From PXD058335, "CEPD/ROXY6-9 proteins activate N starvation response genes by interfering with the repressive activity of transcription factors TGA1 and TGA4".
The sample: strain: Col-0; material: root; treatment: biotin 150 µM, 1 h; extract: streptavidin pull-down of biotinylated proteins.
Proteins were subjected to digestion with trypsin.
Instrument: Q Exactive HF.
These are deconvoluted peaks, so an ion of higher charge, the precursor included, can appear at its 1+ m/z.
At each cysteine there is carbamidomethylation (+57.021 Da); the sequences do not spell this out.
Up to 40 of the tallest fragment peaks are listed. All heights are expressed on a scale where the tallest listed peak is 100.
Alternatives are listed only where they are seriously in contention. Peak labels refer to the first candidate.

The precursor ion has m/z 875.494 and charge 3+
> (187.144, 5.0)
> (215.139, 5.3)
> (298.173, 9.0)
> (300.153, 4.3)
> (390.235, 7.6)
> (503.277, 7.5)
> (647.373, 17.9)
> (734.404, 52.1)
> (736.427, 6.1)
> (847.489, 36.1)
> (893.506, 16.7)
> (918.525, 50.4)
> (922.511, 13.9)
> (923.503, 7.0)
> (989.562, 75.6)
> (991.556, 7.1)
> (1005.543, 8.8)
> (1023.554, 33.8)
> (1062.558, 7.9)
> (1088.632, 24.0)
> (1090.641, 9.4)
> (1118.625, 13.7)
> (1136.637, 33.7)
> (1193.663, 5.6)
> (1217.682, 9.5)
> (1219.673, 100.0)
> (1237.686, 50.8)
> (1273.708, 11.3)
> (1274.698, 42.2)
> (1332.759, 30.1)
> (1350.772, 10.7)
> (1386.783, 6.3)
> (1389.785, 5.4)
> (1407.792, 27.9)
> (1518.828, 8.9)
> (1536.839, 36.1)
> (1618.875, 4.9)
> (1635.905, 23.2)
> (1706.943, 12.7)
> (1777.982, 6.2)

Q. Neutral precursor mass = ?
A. Evaluating 3 × (m/z − 1.00728) gives 2623.460 Da.

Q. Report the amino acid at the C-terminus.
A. Lysine (K).

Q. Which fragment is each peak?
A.
390.235  y4+
647.373  y7+ +TVG
734.404  y8+ +S
847.489  y9+ +I
918.525  y10+ +A
989.562  y11+ +A
1088.632  y12+ +V
1217.682  y13+ +Q(deam)
1274.698  y14+ +G
922.511  b9+
1023.554  b10+ +T
1136.637  b11+ +L
1237.686  b12+ +T
1350.772  b13+ +I
1407.792  b14+ +G
1536.839  b15+ +Q(deam)
1635.905  b16+ +V
1706.943  b17+ +A
1777.982  b18+ +A
1005.543  b10-H2O+
503.277  b10-H2O++
1118.625  b11-H2O+
1219.673  b12-H2O+
1332.759  b13-H2O+
1389.785  b14-H2O+
1518.828  b15-H2O+
1618.875  b16-NH3+
187.144  internal-TL-CO
215.139  internal-TL
300.153  internal-IGQ(deam)

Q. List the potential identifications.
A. RPVVNLGGETLTIGQ(deam)VAAISTVGGSVK
Est. probability: 99%